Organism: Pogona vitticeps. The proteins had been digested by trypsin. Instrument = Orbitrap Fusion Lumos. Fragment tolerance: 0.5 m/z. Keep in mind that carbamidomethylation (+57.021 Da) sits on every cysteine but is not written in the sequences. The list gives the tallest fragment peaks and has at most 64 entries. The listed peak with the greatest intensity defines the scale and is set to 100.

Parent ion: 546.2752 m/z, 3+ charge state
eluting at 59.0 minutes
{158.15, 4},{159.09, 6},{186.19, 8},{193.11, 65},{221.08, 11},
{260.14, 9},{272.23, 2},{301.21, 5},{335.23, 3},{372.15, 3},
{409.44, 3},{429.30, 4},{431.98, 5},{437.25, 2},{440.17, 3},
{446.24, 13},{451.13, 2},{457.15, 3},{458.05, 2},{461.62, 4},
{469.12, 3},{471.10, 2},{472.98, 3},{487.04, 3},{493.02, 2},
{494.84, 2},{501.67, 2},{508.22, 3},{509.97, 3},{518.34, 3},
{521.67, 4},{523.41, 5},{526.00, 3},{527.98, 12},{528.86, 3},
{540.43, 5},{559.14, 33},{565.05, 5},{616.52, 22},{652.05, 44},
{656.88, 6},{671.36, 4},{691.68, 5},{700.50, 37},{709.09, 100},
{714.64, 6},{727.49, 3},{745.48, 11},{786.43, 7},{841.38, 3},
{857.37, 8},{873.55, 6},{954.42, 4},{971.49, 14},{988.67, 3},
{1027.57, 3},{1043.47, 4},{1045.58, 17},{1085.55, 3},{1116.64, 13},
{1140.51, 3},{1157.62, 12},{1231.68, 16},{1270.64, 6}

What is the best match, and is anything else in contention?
{"GYNADAGDKWIWLK": 0.99}

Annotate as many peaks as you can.
y2 (260.14), y3 (446.24), y5 (745.48), y6 (873.55), y6++ (437.25), y7 (988.67), y7++ (494.84), y8 (1045.58), y8++ (523.41), y9 (1116.64), y9++ (559.14), y10 (1231.68), y10++ (616.52), y11++ (652.05), y12++ (709.09), b2 (221.08), b3 (335.23), y5-H2O (727.49), y7-NH3 (971.49), y8-H2O (1027.57), a2 (193.11), imm W (159.09)

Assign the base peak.
Peak m/z 709.09 -> y12++: the last 12 residues (NADAGDKWIWLK), charge 2+.

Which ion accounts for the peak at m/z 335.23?
The ion b3 accounts for m/z 335.23: the first 3 residues (GYN), charge 1+.

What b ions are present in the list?
b2 and b3.

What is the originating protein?
NADH dehydrogenase [ubiquinone] 1 alpha subcomplex subunit 10, mitochondrial (NDUFA10, A0ABM5EQ19), residues 339 to 352.